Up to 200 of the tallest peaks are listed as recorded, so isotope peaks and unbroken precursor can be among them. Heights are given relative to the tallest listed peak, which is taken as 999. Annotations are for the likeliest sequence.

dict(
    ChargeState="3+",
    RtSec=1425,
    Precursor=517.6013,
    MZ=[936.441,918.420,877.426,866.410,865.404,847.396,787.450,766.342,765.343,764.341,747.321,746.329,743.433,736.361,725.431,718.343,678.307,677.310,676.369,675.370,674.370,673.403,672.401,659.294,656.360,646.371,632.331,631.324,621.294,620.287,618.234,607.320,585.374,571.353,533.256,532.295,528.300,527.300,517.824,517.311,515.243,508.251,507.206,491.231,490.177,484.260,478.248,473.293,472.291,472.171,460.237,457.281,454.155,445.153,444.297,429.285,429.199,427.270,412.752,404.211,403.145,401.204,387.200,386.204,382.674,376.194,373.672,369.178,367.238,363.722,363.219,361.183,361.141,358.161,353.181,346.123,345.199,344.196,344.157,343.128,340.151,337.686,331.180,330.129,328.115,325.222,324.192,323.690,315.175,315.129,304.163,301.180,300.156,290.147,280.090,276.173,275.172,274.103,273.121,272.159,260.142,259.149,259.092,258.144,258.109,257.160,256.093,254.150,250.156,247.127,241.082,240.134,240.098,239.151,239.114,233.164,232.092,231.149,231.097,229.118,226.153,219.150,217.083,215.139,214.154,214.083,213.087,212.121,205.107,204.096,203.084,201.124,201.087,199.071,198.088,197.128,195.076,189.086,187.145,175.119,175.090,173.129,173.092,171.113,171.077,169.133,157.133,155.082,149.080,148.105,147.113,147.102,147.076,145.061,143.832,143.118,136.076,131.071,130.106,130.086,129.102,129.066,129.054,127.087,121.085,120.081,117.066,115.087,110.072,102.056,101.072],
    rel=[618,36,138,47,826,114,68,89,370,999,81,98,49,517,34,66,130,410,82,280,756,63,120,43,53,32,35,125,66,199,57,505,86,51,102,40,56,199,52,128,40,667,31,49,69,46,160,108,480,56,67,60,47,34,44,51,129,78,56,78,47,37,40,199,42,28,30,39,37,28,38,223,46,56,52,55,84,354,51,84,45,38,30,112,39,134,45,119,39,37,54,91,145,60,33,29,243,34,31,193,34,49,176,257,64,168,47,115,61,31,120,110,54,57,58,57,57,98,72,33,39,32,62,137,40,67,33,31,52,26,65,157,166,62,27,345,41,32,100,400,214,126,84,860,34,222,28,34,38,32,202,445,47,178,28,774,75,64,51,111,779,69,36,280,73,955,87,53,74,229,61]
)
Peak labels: 147.113: y1 | 275.172: y2 | 404.211: y3 | 533.256: y4 | 620.287: y5 | 677.310: y6 | 764.341: y7 | 382.674: y7 2+ | 877.426: y8 | 203.084: b2 | 331.180: b3 | 527.300: b5 | 674.370: b6 | 337.686: b6 2+ | 787.450: b7 | 129.102: y1-H2O | 130.086: y1-NH3 | 257.160: y2-H2O | 258.144: y2-NH3 | 386.204: y3-H2O | 515.243: y4-H2O | 659.294: y6-H2O | 746.329: y7-H2O | 747.321: y7-NH3 | 373.672: y7-H2O 2+ | 656.360: b6-H2O | 175.090: a2 | 646.371: a6 | 214.083: internal SGS-H2O | 232.092: internal SGS | 256.093: internal GSE-H2O | 274.103: internal GSE | 325.222: internal KPV | 328.115: internal SEE-H2O | 344.196: internal PVF | 346.123: internal SEE | 403.145: internal GSEE | 457.281: internal PVFI | 472.291: internal KPVF | 101.072: immonium Q | 102.056: immonium E | 120.081: immonium F | 121.085: immonium F isotope | 130.106: y1-H2O isotope | 259.149: y2-NH3 isotope | 276.173: y2 isotope | 345.199: internal PVF isotope | 473.293: internal KPVF isotope | 528.300: b5 isotope | 621.294: y5 isotope | 675.370: b6 isotope | 676.369: b6 2nd isotope | 678.307: y6 isotope | 765.343: y7 isotope | 766.342: y7 2nd isotope
Top hit: AMKPVFISGSEEQK
Confidence: 99%
Calculated mass: 1549.7810 Da
Precursor error: +0.7 ppm
Neutral mass: 1549.782 Da
Specificity: one end was not made by the enzyme
Order not shown by the fragments: A1-M2, P4-V5

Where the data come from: Digestion was done with trypsin. These are HCD spectra acquired on Q Exactive HF.